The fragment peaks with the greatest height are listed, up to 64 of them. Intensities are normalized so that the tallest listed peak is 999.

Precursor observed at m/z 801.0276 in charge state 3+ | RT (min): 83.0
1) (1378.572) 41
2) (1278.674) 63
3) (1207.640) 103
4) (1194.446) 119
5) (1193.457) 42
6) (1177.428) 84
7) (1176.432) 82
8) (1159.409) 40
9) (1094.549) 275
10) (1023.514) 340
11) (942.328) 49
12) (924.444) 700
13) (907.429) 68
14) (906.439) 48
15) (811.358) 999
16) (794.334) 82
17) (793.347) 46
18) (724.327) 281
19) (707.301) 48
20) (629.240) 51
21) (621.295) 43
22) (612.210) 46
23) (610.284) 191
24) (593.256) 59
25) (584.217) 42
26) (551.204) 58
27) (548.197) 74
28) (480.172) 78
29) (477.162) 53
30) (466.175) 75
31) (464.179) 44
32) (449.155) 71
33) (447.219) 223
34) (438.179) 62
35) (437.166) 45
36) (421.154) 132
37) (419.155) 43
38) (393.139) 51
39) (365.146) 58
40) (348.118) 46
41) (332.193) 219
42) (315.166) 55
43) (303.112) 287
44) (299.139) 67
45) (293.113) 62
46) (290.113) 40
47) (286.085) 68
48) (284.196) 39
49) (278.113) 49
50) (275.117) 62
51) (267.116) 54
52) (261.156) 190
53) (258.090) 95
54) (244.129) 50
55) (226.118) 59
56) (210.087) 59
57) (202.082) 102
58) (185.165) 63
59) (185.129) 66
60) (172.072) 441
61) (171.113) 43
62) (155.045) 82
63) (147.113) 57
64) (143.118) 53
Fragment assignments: y1 at 147.11, y2 at 261.16, y3 at 332.19, y4 at 447.22, y5 at 610.28, y6 at 724.33, y7 at 811.36, y8 at 924.44, y9 at 1023.51, y10 at 1094.55, y11 at 1207.64, y12 at 1278.67, b2 at 172.07, b3 at 303.11, b4 at 466.18, b5 at 629.24, b10 at 1194.45, b12 at 1378.57, y2-NH3 at 244.13, y3-NH3 at 315.17, y5-NH3 at 593.26, y6-NH3 at 707.30, y7-H2O at 793.35, y7-NH3 at 794.33, y8-H2O at 906.44, b2-NH3 at 155.05, b3-NH3 at 286.09, b4-NH3 at 449.16, b5-NH3 at 612.21, b8-H2O at 942.33, b10-H2O at 1176.43, a3 at 275.12, a4 at 438.18, internal AV-CO at 143.12, internal AV at 171.11, internal AL at 185.13, internal SN at 202.08, internal NY at 278.11, internal LAV at 284.20, internal YE at 293.11, internal SNY at 365.15, internal NYD at 393.14, internal N(+0.98)SYA at 437.17, internal NYDA at 464.18, internal SNYD at 480.17, b10-H2O M+1 at 1177.43
Possible peptides:
  GNMYYEN(+0.98)SYALAVLSNYDANK - 0.98
Elemental formula: C106H153N25O37S
Calculated mass: 2400.0580 Da
Precursor mass error: +1.2 ppm
Explained intensity: 85%
Backbone bonds with an ion: 16 of 20
Protein: Epidermal growth factor receptor (EGFR, P00533)
Observed mass: 2400.061 Da
Order not fixed by the main ion series: G1-N2, E6-Y9

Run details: The sample analysed here came from Homo sapiens. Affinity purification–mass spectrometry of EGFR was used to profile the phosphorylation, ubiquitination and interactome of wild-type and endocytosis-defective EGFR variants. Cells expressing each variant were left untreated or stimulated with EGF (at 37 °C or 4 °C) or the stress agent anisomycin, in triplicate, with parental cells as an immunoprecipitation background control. Sample details: material: cells; genotype: wild type EGFR; extract: EGFR immunoprecipitate; method: AP-MS, Q Exactive. Proteolysis: trypsin. Fragmentation method: HCD.